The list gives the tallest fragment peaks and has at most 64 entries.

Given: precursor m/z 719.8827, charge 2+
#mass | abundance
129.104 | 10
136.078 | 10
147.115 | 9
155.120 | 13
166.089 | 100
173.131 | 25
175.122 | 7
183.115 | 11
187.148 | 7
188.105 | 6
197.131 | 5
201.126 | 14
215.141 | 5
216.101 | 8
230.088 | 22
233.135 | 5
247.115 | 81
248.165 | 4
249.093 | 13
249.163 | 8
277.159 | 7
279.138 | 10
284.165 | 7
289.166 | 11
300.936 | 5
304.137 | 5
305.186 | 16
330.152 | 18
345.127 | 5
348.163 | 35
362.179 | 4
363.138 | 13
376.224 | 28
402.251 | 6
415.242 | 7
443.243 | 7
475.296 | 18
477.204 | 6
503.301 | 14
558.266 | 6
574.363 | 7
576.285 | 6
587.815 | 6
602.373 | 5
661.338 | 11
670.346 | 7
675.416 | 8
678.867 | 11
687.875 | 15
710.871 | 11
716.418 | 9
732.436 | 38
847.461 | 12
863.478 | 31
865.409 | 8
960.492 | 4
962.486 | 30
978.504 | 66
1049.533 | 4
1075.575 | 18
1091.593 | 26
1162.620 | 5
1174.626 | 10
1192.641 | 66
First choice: VM[Oxidation]TLDMGTVVAGTK (0.90)
Formula: C60H107N15O21S2
Calculated monoisotopic mass: 1437.7207 Da
Precursor mass error: +20.9 ppm
Matched intensity: 63%
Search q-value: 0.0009
Residues whose order the peaks leave open: none
Peaks accounted for:
  147.115 y1
  248.165 y2
  305.186 y3
  376.224 y4
  475.296 y5
  574.363 y6
  675.416 y7
  732.436 y8
  863.478 y9
  978.504 y10
  1091.593 y11
  1192.641 y12
  670.346 y13^2+
  247.115 b2
  348.163 b3
  129.104 y1-18
  960.492 y10-18
  1174.626 y12-18
  587.815 y12-18^2+
  661.338 y13-18^2+
  183.115 b2-64
  284.165 b3-64
  330.152 b3-18
  443.243 b4-18
  558.266 b5-18
  687.875 parent-64^2+
  710.871 parent-18^2+
  173.131 int(TV-28)
  187.148 int(TL-28)
  197.131 int(TL-18)
  201.126 int(TV)
  215.141 int(TL)
  249.093 int(M[Oxidation]T)
  362.179 int(M[Oxidation]TL)
Likely also present: NTM[Oxidation]IDMNVTLGGR (2+, m/z 719.36): y1 175.122, b2 216.101, y3 289.166, b3 363.138, y4 402.251, y5 503.301, y6 602.373, y7 716.418, y8 847.461, y9 962.486, y10 1075.575

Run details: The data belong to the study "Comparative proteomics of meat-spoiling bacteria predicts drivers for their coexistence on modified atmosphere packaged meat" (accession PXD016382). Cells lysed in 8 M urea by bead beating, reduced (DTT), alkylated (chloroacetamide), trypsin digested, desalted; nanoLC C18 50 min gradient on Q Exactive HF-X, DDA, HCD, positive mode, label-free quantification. Sample conditions: material: bacterial cells; medium: meat simulation medium; time: exponential growth phase. Digestion enzyme: trypsin. Tandem mass spectra were obtained on Q Exactive HF-X by means of HCD fragmentation.